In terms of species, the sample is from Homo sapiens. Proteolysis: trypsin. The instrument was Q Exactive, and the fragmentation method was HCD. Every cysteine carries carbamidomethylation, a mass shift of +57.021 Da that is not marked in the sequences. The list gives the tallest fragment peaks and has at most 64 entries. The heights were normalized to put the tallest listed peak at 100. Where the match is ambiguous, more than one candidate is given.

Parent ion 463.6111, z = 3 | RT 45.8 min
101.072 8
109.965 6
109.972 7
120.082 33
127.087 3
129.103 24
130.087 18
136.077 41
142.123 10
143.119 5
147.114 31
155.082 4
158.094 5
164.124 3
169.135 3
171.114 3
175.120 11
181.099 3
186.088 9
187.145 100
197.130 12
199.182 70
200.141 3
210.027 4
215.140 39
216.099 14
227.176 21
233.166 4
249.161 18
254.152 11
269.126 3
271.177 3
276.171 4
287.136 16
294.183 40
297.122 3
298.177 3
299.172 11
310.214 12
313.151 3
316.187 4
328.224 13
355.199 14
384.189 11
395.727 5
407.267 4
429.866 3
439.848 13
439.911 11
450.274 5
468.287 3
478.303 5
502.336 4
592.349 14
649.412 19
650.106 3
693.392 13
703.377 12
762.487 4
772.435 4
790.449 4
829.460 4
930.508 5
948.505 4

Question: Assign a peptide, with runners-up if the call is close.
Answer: {"IITLTGPTNAIFK": "high, 99%"}

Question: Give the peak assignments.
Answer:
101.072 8 none
109.965 6 none
109.972 7 none
120.082 33 imm(F)
127.087 3 none
129.103 24 y1-H2O
130.087 18 y1-NH3
136.077 41 none
142.123 10 none
143.119 5 none
147.114 31 y1
155.082 4 none
158.094 5 none
164.124 3 none
169.135 3 none
171.114 3 none
175.120 11 none
181.099 3 none
186.088 9 none
187.145 100 none
197.130 12 none
199.182 70 a2
200.141 3 none
210.027 4 none
215.140 39 none
216.099 14 none
227.176 21 b2
233.166 4 none
249.161 18 none
254.152 11 none
269.126 3 int(TNA-H2O)
271.177 3 none
276.171 4 y2-H2O
287.136 16 int(TNA)
294.183 40 y2
297.122 3 none
298.177 3 int(TLT-H2O)
299.172 11 int(NAI)
310.214 12 b3-H2O
313.151 3 int(PTN)
316.187 4 int(TLT)
328.224 13 b3
355.199 14 none
384.189 11 int(PTNA)
395.727 5 y7²⁺
407.267 4 y3
429.866 3 none
439.848 13 none
439.911 11 none
450.274 5 none
468.287 3 none
478.303 5 y4
502.336 4 none
592.349 14 y5
649.412 19 none
650.106 3 none
693.392 13 y6
703.377 12 none
762.487 4 none
772.435 4 y7-H2O
790.449 4 y7
829.460 4 y8-H2O
930.508 5 y9-H2O
948.505 4 none

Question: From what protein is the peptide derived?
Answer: Poly(rC)-binding protein 1 (PCBP1, Q15365), residues 58 to 70.

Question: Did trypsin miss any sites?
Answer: No site was missed.